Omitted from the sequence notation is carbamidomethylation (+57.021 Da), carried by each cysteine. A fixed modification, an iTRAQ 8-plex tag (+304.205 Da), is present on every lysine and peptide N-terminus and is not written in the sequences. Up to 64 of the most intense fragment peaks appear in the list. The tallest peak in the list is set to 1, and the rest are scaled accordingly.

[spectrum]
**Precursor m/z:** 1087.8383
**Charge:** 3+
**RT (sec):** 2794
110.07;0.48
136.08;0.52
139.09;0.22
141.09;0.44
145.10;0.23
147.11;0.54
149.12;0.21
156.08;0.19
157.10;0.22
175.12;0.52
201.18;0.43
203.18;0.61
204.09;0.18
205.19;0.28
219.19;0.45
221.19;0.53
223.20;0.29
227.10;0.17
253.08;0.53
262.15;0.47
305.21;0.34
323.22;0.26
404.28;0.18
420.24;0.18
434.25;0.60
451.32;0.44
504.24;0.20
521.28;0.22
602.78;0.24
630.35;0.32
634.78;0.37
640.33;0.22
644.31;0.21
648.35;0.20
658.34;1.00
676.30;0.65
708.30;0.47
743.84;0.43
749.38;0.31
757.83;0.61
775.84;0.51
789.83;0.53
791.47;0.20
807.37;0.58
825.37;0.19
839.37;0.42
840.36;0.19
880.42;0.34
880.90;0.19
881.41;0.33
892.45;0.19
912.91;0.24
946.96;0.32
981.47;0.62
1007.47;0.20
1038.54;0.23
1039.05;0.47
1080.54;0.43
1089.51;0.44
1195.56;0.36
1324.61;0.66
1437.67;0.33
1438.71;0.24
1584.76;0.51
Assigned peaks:
110.07 immonium H
136.08 immonium Y
175.12 y1
262.15 y2
434.25 b1
504.24 b6^2
521.28 b2
630.35 a3
634.78 b8^2
640.33 b3-H2O
658.34 b3
708.30 b9^2
749.38 y7
789.83 b10^2
839.37 b11^2
880.42 y8
892.45 b5
912.91 b12^2
981.47 y9
1007.47 b6
1080.54 y10
1195.56 y11
1324.61 y12
1437.67 y13
1584.76 y14
Hits:
1) ESHPHDM(ox)NM(ox)YVFIEDVTMTSGIESR (prob. 99%)
Calculated mass: 3260.4731 Da | Mass error: +6.1 ppm | Intensity explained: 44% | Backbone bonds with an ion: 18 of 24 | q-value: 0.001 | Protein: C-type lectin (C7M84_000901, A0A3R7QW14) | Organism: Penaeus vannamei | Residues whose order the peaks leave open: P4-H5, M7-N8, T19-E23

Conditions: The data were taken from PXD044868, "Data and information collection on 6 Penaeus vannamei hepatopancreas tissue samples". The sample comes from Penaeus vannamei. Sample conditions: material: hepatopancreas; treatment: white spot syndrome virus infection; time: 12 h post infection. Cleavage enzyme: trypsin. For these measurements the instrument was Q Exactive HF.